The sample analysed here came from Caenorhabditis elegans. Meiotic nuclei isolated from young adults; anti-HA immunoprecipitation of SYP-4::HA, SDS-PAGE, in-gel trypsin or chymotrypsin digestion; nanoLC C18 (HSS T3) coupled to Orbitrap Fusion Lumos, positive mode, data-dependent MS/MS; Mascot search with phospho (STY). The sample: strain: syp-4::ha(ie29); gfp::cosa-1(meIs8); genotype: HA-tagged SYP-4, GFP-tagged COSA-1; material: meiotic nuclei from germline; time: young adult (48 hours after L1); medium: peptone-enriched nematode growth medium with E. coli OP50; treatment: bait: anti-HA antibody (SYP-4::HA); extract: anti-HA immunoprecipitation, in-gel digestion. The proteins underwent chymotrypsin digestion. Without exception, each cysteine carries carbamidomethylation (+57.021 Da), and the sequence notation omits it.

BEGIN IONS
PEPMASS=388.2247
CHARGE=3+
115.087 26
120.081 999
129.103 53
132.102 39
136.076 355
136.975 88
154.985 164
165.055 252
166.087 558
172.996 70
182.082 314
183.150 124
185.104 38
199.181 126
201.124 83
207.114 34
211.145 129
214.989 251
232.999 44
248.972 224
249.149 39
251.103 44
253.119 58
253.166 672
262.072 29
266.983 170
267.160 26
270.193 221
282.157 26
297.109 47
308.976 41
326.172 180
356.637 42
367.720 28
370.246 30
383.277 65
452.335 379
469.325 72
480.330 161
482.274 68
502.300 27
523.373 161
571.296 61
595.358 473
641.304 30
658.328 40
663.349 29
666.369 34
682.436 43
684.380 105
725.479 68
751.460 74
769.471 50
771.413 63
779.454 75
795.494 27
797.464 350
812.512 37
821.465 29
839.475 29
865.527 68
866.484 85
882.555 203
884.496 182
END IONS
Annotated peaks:
166.087 y1+ +F
253.119 y2+ +S
383.277 b3+ +LLR
682.436 b6+ +KNG
797.464 b7+ +D
779.454 b7-H2O+
199.181 a2+
769.471 a7+
120.081 immonium F
Interpretation: LLRKNGDISF
How sure: 98%
Modifications: none | Chemical formula: C52H87N15O15 | Theoretical neutral mass: 1161.6506 Da | Precursor mass error: +1.4 ppm | Explained intensity: 27% | Protein match: 32 kDa beta-galactoside-binding lectin (lec-1, P36573) | Residues: 183-192 | Protein's organism: Caenorhabditis elegans | Precursor neutral mass: 1161.652 Da | Termini: one end was not made by the enzyme